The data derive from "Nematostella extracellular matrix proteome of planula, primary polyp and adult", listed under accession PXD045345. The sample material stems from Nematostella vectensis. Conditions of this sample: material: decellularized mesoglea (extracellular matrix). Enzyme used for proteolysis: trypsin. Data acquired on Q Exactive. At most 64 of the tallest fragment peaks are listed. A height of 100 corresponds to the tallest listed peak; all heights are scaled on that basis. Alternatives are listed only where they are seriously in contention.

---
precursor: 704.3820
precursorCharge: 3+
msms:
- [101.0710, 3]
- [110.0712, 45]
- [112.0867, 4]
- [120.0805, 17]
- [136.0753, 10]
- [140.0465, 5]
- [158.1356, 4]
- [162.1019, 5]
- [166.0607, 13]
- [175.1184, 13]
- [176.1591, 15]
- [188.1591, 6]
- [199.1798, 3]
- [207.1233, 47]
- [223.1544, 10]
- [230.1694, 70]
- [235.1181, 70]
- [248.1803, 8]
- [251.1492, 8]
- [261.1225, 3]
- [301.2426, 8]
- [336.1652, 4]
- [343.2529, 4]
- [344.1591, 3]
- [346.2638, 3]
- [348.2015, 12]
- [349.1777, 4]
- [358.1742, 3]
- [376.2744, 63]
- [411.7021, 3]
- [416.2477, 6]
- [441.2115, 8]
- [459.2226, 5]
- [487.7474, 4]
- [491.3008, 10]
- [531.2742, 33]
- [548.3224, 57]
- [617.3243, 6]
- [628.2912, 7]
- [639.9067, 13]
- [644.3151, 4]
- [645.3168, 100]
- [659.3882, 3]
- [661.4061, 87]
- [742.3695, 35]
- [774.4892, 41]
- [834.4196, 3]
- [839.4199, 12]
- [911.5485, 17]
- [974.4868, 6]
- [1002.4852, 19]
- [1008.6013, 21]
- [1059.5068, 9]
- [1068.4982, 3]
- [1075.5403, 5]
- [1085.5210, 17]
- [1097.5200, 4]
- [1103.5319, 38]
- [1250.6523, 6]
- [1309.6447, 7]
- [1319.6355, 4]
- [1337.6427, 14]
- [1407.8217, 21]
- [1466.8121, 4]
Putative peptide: (tmt)-WDNPPYTPHIIGDK(tmt) (prob. 0.99)
Modifications: a TMT 6/10/11-plex tag on the N-terminus and a TMT 6/10/11-plex tag on K14; Molecular formula: C93[13C]8H149N21[15N]2O26; Precursor mass error: -0.5 ppm; Explained intensity: 82%; Backbone bonds with an ion: 13 of 13; Protein match: P-type domain-containing protein (NEMVEDRAFT_v1g165897, A7S392); Residues: 465-478; Species: Nematostella vectensis
Interpreted peaks:
y1 376.27
y2 491.30
y3 548.32
y4 661.41
y5 774.49
y6 911.55
y7 1008.60
y11 1466.81
b1 416.25
b2 531.27
b3 645.32
b4 742.37
b5 839.42
b6 1002.49
b7 1103.53
b9 1337.64
b3-NH3 628.29
b7-H2O 1085.52
b9-H2O 1319.64
a3 617.32
a6 974.49
a7 1075.54
a9 1309.64
PH-CO internal 207.12
HI-CO internal 223.15
PH internal 235.12
HI internal 251.15
PY internal 261.12
TPH internal 336.17
PHI internal 348.20
PPY internal 358.17
PPYT internal 459.22
imm H 110.07
imm Y 136.08
cleaved tag 230.17